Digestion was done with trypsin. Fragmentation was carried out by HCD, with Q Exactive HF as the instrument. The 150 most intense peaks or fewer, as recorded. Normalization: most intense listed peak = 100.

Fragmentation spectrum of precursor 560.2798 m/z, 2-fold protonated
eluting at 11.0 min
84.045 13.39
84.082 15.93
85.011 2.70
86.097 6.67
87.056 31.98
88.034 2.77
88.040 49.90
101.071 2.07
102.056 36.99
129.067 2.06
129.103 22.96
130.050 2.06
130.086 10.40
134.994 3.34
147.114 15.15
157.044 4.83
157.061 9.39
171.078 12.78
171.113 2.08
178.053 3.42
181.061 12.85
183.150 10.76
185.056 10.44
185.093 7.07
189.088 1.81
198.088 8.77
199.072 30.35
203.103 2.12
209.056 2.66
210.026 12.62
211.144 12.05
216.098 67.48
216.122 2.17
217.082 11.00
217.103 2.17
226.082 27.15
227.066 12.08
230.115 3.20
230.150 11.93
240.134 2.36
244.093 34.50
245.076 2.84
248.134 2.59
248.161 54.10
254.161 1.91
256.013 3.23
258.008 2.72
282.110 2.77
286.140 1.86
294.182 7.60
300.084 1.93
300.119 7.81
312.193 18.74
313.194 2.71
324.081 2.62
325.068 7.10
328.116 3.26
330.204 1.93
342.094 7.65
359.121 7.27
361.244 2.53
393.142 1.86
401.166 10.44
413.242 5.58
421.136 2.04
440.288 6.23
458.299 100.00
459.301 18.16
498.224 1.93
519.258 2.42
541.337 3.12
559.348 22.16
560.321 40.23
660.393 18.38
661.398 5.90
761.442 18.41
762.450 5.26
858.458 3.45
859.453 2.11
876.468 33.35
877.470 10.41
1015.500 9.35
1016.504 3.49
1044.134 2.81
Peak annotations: 147.114 [y1 +K]; 248.161 [y2 +T]; 361.244 [y3 +I]; 458.299 [y4 +P]; 660.393 [y6 +TT]; 761.442 [y7 +T]; 876.468 [y8 +D]; 244.093 [b2 +NE]; 359.121 [b3 +D]; 129.103 [y1-18]; 130.086 [y1-17]; 230.150 [y2-18]; 440.288 [y4-18]; 541.337 [y5-18]; 858.458 [y8-18]; 226.082 [b2-18]; 227.066 [b2-17]; 342.094 [b3-17]; 87.056 [a1]; 216.098 [a2]; 183.150 [int(PI-28)]; 185.093 [int(TT-18)]; 189.088 [int(DT-28)]; 199.072 [int(DT-18)]; 203.103 [int(TT)]; 211.144 [int(PI)]; 217.082 [int(DT)]; 245.076 [int(ED)]; 294.182 [int(TPI-18)]; 312.193 [int(TPI)]; 413.242 [int(TTPI)]; 84.045 [E-18 immonium]; 84.082 [K-17 immonium]; 86.097 [L/I immonium]; 88.040 [D immonium]; 102.056 [E immonium]; 217.103 [a2 iso1]; 313.194 [int(TPI) iso1]; 459.301 [y4 iso1]; 661.398 [y6 iso1]; 762.450 [y7 iso1]; 877.470 [y8 iso1]
Sequences that fit:
1. NEDTTTPITK - 99%
Elemental formula: C46H78N12O20 | Theoretical neutral mass: 1118.5455 Da | Intensity explained: 76% | Backbone bonds with an ion: 7 of 9 | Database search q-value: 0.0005 | Residues the ladder does not order: N1-E2